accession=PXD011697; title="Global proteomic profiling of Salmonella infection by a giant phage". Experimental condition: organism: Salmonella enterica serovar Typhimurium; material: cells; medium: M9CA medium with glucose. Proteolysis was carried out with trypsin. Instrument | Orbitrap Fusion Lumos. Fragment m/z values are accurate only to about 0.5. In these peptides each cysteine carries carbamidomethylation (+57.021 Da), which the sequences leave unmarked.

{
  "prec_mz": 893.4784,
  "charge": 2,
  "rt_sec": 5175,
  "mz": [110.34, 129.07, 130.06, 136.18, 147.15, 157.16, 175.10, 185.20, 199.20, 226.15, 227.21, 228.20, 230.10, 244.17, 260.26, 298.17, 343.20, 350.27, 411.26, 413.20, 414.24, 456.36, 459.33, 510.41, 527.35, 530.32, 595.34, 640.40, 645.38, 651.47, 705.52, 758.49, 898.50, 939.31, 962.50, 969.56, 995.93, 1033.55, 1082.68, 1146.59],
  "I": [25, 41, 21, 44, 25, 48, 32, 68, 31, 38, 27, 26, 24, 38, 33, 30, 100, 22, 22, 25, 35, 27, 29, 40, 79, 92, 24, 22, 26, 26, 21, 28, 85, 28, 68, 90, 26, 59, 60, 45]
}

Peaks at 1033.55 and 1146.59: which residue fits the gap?
Gap of 113.04 observed, consistent with residue mass 113.08 for leucine or isoleucine (L/I).

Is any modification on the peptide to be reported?
Yes. Modification entry: oxidation on M10.

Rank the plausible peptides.
AIINDILAGM(+15.99)LDAGQVR
Confidence: 99%
Not ruled out: n/a

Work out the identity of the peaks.
y5 = 530.32, b5 = 527.35, y9 = 962.50, b2 = 185.20, y10 = 1033.55, a2 or y1-H2O = 157.16, y11 = 1146.59, y1 = 175.10, b3 = 298.17, y4 = 459.33, y7 = 758.49, y6 = 645.38, b6 = 640.40